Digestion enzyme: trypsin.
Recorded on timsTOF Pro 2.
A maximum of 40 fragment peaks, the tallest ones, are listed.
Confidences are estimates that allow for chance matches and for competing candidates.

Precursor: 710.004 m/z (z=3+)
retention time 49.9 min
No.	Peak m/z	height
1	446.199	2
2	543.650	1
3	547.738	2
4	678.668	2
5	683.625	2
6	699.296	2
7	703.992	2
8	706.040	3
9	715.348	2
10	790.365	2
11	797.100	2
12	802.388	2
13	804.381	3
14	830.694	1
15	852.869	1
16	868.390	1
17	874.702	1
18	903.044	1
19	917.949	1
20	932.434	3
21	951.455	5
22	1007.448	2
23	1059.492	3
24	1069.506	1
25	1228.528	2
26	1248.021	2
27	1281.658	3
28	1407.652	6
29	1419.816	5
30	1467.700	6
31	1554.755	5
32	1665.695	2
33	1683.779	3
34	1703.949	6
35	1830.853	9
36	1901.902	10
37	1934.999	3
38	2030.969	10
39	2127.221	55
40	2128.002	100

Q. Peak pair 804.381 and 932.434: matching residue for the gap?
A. Difference 128.053, in line with glutamine (Q) (residue mass 128.059).

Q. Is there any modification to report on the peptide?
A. No, none to report.

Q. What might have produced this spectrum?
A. PEAFESSTPLHQAEDSQVR
Reliability: near certain

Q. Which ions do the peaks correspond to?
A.
703.992 prec-H2O 3+
715.348 y(6)-H2O
804.381 y(7)
932.434 y(8)
951.455 y(17) 2+
1007.448 y(18)-NH3 2+
1059.492 b(10)
1069.506 y(9)
1467.700 y(13)
1554.755 y(14)
1683.779 y(15)
1830.853 y(16)
1901.902 y(17)
2030.969 y(18)

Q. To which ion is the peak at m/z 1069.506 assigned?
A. The ion at m/z 1069.506 is y(9), corresponding to the last 9 residues (HQAEDSQVR), charge 1+.

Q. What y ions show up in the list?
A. y7, y8, y9, y13, y14, y15, y16, y17 and y18.

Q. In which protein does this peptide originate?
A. Alpha-2-macroglobulin-like protein 1 (A2ML1, A8K2U0), residues 712 to 730.